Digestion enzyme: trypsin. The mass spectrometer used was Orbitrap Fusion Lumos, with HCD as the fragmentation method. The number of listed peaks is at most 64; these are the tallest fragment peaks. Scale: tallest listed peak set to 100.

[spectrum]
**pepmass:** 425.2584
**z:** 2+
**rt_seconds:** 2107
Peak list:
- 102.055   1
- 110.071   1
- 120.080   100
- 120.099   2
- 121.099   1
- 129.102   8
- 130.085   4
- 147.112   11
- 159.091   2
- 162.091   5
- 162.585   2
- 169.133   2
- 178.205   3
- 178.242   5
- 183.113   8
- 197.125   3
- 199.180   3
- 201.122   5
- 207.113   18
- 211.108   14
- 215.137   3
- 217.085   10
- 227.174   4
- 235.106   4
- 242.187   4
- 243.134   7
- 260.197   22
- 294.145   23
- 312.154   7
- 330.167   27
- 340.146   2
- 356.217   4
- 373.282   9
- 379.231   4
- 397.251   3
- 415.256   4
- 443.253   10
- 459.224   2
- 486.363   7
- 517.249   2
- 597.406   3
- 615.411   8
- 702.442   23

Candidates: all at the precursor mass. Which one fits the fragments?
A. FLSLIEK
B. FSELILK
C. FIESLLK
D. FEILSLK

Choice B (FSELILK). b and y ions matched in the spectrum: 2 for A, 7 for B, 4 for C and 3 for D.

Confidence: 0.99
Peak labels: {"immonium E": 102.055, "immonium F": 120.080, "y1-H2O": 129.102, "y1-NH3": 130.085, "y1": 147.112, "int LI-CO": 199.180, "a2": 207.113, "int LI": 227.174, "b2": 235.106, "y2-H2O": 242.187, "int EL": 243.134, "y2": 260.197, "int SEL-H2O": 312.154, "int SEL": 330.167, "int ELI": 356.217, "y3": 373.282, "int SELI": 443.253, "b4-H2O": 459.224, "y4": 486.363, "y5-H2O": 597.406, "y5": 615.411, "y6": 702.442}